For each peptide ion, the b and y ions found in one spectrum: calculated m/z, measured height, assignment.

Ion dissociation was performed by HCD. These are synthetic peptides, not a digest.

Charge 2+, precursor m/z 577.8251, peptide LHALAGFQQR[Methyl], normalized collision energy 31
189.1346	8	y1
251.1503	64	b2
322.1874	39	b3
435.2714	7	b4
445.2518	1	y3
506.3085	5	b5
521.2831	38	y9²⁺
592.3202	4	y4
649.3416	26	y5
720.3787	34	y6
833.4628	39	y7
904.4999	100	y8

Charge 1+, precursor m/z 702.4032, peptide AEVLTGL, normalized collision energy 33
132.1019	4	y1
189.1234	8	y2
201.0870	72	b2
290.1711	19	y3
300.1554	100	b3
403.2551	6	y4
413.2395	11	b4
514.2871	7	b5
571.3086	3	b6

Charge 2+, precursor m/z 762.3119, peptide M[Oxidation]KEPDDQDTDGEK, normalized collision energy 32
147.1128	7	y1
276.1376	37	b2
333.1768	14	y3
405.1802	44	b3
448.2038	3	y4
549.2515	12	y5
560.2255	5	y10²⁺
664.2784	4	y6
792.3370	10	y7
907.3640	8	y8
1022.3909	5	y9
1119.4436	100	y10
1248.4862	22	y11

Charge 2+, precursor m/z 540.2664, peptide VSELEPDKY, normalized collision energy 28
182.0812	10	y1
187.1077	35	b2
310.1761	11	y2
316.1503	16	b3
382.6949	1	y6²⁺
425.2031	4	y3
429.2344	9	b4
447.2162	2	y7²⁺
490.7322	4	y8²⁺
522.2559	100	y4
558.2770	11	b5
651.2985	30	y5
764.3825	42	y6
770.3567	1	b7
893.4251	54	y7
898.4517	2	b8
980.4571	88	y8

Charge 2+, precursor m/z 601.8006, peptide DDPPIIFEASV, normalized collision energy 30
118.0863	50	y1
205.1183	100	y2
231.0612	25	b2
276.1554	23	y3
328.1139	17	b3
405.1980	10	y4
425.1667	23	b4
538.2507	20	b5
552.2664	27	y5
651.3348	51	b6
665.3505	9	y6
798.4033	17	b7
875.4873	7	y8
927.4458	20	b8
972.5400	27	y9
998.4829	18	b9
1085.5150	9	b10

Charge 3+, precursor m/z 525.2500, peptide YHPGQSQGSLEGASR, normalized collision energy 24
175.1190	2	y1
260.1297	2	y5²⁺
262.1510	5	y2
301.1295	20	b2
316.6718	9	y6²⁺
333.1881	5	y3
335.6508	3	b6²⁺
360.1878	3	y7²⁺
388.6985	2	y8²⁺
390.2096	58	y4
399.6801	11	b7²⁺
428.1908	6	b8²⁺
452.7278	3	y9²⁺
471.7068	15	b9²⁺
496.2438	2	y10²⁺
519.2521	100	y5
528.2489	10	b10²⁺
583.2623	9	b5
592.7702	13	b11²⁺
621.2809	2	b12²⁺
632.3362	23	y6
637.3102	18	y13²⁺
670.2944	6	b6
719.3682	11	y7
776.3897	36	y8
798.3529	7	b7
855.3744	6	b8
942.4064	12	b9
1055.4905	5	b10

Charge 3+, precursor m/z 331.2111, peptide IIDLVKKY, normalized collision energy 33
182.0812	18	y1
227.1754	4	b2
269.1734	2	y4²⁺
310.1761	100	y2
325.7154	13	y5²⁺
342.2024	22	b3
383.2289	18	y6²⁺
438.2711	77	y3
439.7709	9	y7²⁺
537.3395	34	y4
650.4236	20	y5
765.4505	35	y6

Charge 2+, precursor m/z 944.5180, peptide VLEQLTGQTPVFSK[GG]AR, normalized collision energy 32
175.1190	13	y1
213.1598	26	b2
246.1561	8	y2
342.2024	11	b3
470.2609	10	b4
488.2939	6	y3
575.3260	15	y4
583.3450	8	b5
722.3944	21	y5
918.5156	100	y7
1019.5632	41	y8
1147.6218	17	y9
1204.6433	71	y10
1305.6909	86	y11
1418.7750	25	y12
1546.8336	4	y13